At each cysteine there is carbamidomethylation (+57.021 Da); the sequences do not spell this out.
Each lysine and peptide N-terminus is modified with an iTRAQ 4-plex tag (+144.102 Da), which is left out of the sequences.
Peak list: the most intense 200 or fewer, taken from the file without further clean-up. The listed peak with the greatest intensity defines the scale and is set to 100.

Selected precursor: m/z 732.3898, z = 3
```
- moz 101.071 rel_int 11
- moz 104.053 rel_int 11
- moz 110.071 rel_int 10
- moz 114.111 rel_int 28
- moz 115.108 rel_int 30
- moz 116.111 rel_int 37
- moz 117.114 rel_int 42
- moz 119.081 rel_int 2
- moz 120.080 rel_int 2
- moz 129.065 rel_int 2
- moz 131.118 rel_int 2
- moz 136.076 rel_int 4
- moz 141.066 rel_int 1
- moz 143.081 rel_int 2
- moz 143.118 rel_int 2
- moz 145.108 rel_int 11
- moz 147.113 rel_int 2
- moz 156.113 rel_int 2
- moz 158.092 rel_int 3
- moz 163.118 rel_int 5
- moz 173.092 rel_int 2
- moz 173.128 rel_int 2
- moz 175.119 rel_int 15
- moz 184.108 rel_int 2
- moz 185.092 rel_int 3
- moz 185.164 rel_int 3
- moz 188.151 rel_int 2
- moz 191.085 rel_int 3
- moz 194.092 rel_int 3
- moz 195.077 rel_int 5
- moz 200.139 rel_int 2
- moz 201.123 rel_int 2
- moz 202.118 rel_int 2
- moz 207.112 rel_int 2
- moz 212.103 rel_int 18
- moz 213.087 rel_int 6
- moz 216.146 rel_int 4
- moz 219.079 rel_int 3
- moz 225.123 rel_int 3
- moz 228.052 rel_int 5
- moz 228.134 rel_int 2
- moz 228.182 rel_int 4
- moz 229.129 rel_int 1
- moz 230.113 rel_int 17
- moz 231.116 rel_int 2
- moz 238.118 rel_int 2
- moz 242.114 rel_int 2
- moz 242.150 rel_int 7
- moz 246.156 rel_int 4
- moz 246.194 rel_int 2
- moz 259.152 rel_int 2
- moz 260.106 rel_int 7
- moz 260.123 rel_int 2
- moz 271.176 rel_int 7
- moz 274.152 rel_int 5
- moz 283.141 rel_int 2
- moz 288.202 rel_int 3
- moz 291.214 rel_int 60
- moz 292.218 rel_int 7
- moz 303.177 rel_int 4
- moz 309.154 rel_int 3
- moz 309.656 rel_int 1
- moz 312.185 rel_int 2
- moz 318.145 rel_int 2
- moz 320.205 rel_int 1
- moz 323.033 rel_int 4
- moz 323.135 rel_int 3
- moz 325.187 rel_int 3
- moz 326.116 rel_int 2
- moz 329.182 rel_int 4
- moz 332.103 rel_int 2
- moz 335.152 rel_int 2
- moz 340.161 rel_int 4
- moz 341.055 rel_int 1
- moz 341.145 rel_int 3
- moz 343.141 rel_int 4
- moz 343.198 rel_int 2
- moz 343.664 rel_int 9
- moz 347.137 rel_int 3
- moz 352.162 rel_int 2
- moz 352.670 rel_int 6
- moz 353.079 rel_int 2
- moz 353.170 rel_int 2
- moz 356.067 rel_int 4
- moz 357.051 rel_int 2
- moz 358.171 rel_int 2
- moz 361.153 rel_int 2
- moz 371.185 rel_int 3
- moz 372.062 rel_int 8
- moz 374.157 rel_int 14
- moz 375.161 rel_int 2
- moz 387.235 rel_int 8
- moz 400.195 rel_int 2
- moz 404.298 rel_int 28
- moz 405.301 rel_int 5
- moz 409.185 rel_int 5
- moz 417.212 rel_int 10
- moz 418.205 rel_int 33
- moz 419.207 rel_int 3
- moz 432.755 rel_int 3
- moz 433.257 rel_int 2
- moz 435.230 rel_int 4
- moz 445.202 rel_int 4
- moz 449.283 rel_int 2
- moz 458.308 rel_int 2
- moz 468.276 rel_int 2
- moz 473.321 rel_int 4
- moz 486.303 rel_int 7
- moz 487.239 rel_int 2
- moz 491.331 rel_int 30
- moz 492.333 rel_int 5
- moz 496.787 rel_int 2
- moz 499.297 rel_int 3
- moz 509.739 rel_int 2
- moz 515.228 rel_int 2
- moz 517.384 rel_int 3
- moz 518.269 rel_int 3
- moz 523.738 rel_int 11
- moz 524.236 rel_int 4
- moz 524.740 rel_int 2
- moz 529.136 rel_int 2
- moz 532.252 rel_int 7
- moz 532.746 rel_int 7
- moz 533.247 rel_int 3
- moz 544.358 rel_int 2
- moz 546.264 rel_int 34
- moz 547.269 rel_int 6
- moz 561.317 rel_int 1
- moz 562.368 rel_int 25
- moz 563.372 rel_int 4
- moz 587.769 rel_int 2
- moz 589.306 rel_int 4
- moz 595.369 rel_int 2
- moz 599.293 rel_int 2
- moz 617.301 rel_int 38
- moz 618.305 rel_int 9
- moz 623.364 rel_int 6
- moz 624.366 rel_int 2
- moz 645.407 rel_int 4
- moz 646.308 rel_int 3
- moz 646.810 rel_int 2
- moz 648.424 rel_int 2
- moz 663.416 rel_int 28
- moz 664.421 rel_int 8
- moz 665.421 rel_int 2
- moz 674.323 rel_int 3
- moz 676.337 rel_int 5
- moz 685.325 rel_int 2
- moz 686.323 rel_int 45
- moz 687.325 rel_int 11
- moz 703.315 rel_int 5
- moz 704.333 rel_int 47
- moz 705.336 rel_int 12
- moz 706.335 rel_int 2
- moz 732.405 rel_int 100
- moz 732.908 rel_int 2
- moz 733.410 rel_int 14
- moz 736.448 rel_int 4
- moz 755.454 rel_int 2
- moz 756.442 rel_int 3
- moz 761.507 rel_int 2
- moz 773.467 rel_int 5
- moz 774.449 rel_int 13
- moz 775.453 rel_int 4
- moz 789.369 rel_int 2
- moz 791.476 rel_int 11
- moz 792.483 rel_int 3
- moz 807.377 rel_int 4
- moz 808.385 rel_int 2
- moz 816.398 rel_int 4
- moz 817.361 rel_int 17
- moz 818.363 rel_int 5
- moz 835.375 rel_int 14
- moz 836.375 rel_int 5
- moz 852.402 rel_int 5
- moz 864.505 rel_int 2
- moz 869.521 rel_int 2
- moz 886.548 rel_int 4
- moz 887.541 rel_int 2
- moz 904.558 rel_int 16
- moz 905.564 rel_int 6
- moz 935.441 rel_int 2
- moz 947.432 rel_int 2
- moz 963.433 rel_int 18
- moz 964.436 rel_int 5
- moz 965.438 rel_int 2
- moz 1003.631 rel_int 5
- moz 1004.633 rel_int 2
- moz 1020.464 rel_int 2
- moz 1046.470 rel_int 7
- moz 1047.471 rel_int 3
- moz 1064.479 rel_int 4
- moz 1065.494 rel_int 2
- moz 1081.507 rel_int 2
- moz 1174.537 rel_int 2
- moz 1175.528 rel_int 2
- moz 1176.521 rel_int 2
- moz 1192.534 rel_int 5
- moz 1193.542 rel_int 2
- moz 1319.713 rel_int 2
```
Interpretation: ASDQASMQTQVLQTASLK
Match probability: 99%
Mods: only the fixed ones; Elemental formula: C86[13C]6H159N25[15N]2O32S; Mass error: -1.4 ppm; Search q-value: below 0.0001; Protein: Actin-like protein 7A (Actl7a, Q9QY84)
Peak identities: y1 at 291.214 | y2 at 404.298 | y3 at 491.331 | y4 at 562.368 | y5 at 663.416 | y6 at 791.476 | y7 at 904.558 | y8 at 1003.631 | b1 at 216.146 | b2 at 303.177 | b3 at 418.205 | b4 at 546.264 | b5 at 617.301 | b6 at 704.333 | b7 at 835.375 | b8 at 963.433 | b9 at 1064.479 | b10 at 1192.534 | y3-H2O at 473.321 | y4-H2O at 544.358 | y5-H2O at 645.407 | y6-H2O at 773.467 | y6-NH3 at 774.449 | y6-H2O++ at 387.235 | y7-H2O at 886.548 | b3-H2O at 400.195 | b5-H2O at 599.293 | b6-H2O at 686.323 | b7-H2O at 817.361 | b9-H2O at 1046.470 | b10-H2O at 1174.537 | a1 at 188.151 | a4 at 518.269 | a5 at 589.306 | a6 at 676.337 | a7 at 807.377 | a8 at 935.441 | internal TA at 173.092 | internal SL-CO at 173.128 | internal SM-CO at 191.085 | internal QV-CO at 200.139 | internal SL at 201.123 | internal QT-CO at 202.118 | internal QT-H2O at 212.103 | internal SM at 219.079 | internal QV at 228.134 | internal QT at 230.113 | internal TAS-H2O at 242.114 | internal LQ at 242.150 | internal MQ at 260.106 | internal TAS at 260.123 | internal LQT-H2O at 325.187 | internal TQV at 329.182 | internal QTQ-H2O at 340.161 | internal MQT-H2O at 343.141 | internal LQT at 343.198 | internal SMQ at 347.137 | internal QTQ at 358.171 | internal MQT at 361.153 | imm. Q at 101.071 | imm. M at 104.053 | intact tag at 145.108 | reporter at 114.111 | reporter at 115.108 | reporter at 116.111 | reporter at 117.114 | internal QT 13C at 231.116 | y1 13C at 292.218 | y2 13C at 405.301 | b3 13C at 419.207 | y3 13C at 492.333 | b4 13C at 547.269 | y4 13C at 563.372 | b5 13C at 618.305 | y5 13C at 664.421 | y5 13C2 at 665.421 | b6-H2O 13C at 687.325 | b6 13C at 705.336 | b6 13C2 at 706.335 | y6-NH3 13C at 775.453 | y6 13C at 792.483 | a7 13C at 808.385 | b7-H2O 13C at 818.363 | b7 13C at 836.375 | y7 13C at 905.564 | b8 13C at 964.436 | b8 13C2 at 965.438 | y8 13C at 1004.633 | b9-H2O 13C at 1047.471 | b10 13C at 1193.542

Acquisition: The sample comes from Mus musculus. Pooled sperm proteins reduced with DTT, alkylated with iodoacetamide, trypsin digested overnight, iTRAQ labelled; analysed on a Q Exactive. The sample was digested using trypsin. Instrument | Q Exactive.